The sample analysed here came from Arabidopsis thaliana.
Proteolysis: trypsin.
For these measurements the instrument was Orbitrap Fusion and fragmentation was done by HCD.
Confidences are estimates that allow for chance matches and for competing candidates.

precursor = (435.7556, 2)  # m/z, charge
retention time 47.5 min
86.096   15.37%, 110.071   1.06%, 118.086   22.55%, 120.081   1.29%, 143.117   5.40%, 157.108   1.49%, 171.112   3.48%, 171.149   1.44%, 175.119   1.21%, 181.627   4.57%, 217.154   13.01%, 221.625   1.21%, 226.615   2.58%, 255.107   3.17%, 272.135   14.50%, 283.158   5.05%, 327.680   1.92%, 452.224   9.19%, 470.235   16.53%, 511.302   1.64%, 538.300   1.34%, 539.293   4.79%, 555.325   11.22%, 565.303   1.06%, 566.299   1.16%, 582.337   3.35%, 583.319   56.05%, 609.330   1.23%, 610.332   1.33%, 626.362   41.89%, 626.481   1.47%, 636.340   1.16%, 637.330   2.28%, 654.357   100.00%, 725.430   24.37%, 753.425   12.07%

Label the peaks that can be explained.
[(86.096, "imm. L/I"), (118.086, "y_1"), (143.117, "int(AV-CO)"), (171.112, "int(AV)"), (217.154, "y_2"), (226.615, "b_4-H2O^2"), (255.107, "b_2-NH3"), (272.135, "b_2"), (283.158, "b_5-H2O^2"), (327.680, "b_6^2"), (452.224, "b_4-H2O"), (470.235, "b_4"), (555.325, "a_5"), (565.303, "b_5-H2O"), (583.319, "b_5"), (626.362, "a_6"), (636.340, "b_6-H2O"), (637.330, "b_6-NH3"), (654.357, "b_6"), (725.430, "a_7"), (753.425, "b_7")]

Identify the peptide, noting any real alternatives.
RDPTLAVV (near certain, 99%)

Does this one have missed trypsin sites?
The chain stayed uncut after R1, which makes 1.